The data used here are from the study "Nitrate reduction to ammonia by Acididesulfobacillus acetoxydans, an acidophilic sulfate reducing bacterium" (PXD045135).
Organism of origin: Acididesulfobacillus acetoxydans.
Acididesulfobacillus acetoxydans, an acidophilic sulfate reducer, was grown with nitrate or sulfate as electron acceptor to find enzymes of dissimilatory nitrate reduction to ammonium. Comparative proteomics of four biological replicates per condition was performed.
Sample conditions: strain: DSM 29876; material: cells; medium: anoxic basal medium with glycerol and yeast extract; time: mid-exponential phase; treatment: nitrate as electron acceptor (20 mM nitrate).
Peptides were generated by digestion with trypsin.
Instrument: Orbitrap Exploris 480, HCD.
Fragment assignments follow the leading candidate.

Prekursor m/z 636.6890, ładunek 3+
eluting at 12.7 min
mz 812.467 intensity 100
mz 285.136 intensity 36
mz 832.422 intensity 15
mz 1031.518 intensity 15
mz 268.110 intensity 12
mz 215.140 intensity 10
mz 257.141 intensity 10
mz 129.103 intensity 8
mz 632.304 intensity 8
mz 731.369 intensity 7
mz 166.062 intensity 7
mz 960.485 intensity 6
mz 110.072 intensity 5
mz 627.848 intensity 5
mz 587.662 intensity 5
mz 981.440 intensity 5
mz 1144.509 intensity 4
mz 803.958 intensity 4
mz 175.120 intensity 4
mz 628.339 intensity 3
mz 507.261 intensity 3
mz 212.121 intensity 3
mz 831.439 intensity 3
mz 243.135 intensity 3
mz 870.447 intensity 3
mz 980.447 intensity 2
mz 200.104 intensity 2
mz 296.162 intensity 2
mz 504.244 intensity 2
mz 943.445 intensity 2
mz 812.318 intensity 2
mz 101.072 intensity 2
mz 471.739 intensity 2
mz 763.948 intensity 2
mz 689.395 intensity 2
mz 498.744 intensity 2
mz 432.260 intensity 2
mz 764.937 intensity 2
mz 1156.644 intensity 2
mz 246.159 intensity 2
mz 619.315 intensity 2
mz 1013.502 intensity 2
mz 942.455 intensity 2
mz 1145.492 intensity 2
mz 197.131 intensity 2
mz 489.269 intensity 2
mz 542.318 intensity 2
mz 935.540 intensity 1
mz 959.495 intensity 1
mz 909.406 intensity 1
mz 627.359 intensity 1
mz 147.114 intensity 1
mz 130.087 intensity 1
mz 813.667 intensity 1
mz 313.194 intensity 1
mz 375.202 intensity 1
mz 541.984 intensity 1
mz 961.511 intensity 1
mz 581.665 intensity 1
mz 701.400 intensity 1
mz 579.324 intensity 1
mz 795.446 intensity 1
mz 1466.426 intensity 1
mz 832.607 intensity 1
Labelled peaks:
812.467  y15++
285.136  b2
215.140  internal LT
257.141  a2
110.072  H immonium
803.958  y15-NH3++
175.120  y1
763.948  y14++
689.395  y6
432.260  y4
1156.644  y11
197.131  internal PV
542.318  y15+++ 13C
541.984  y15+++
Likeliest peptide: FHPLTRPVAAEKEAVSR
How sure: strong, 90%
Other possibilities: none
Elemental formula: C85H138N26O24
Monoisotopic mass: 1907.0377 Da
Precursor error: +3.9 ppm
Matched intensity: 52%
Bonds covered: 6 of 16
Protein: Amidohydrolase family (DEACI_0287, A0A8S0Y4I6)
Order not fixed by the main ion series: F1-H2, L4-R6, P7-E11, K12-E13, A14-S16
Probable second peptide in the scan: EIAQTVQEEAR (2+), giving b2 243.135, y2 246.159, y3 375.202, y4 504.244, y5 632.304, y6 731.369, y7 832.422, y8 960.485, y9 1031.518